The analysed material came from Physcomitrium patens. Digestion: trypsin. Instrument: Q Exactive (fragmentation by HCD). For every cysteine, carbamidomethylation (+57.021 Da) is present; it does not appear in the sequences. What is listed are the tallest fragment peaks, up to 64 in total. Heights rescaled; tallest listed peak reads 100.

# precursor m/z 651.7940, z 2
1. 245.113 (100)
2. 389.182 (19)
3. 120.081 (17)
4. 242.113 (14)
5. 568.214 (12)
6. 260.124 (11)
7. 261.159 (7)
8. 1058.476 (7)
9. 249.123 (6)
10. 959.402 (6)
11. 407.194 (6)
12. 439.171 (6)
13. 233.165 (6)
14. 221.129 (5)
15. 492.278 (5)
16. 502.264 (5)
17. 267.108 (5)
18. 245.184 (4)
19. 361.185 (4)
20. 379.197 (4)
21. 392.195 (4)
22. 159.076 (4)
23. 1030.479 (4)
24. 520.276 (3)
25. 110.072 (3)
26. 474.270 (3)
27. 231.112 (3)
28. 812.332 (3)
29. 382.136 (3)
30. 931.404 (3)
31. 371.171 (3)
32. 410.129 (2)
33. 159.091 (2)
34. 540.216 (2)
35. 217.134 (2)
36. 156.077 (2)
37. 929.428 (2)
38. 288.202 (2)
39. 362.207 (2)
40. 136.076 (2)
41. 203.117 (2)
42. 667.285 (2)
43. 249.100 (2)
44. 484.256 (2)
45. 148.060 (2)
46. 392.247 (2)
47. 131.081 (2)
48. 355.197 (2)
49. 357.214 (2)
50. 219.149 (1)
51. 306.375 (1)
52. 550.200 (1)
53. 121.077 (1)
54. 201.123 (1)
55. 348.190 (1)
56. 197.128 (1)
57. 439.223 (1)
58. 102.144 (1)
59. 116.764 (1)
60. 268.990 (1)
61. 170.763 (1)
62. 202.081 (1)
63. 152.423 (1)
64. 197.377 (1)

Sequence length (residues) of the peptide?
10 residues in total.

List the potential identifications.
WDHEPFFVPE (99%)

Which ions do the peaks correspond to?
y1	148.060
y2	245.113
b3	439.171
b4	568.214
b6	812.332
b7	959.402
b8	1058.476
b4-H2O	550.200
a4	540.216
a7	931.404
a8	1030.479
internal VP	197.128
internal HE-H2O	249.100
internal HE	267.108
internal DHE	382.136
internal PFF	392.195
imm H	110.072
imm F	120.081
imm W	159.091

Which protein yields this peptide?
transketolase (LOC112282252, A0A2K1KHY8), residues 366 to 375.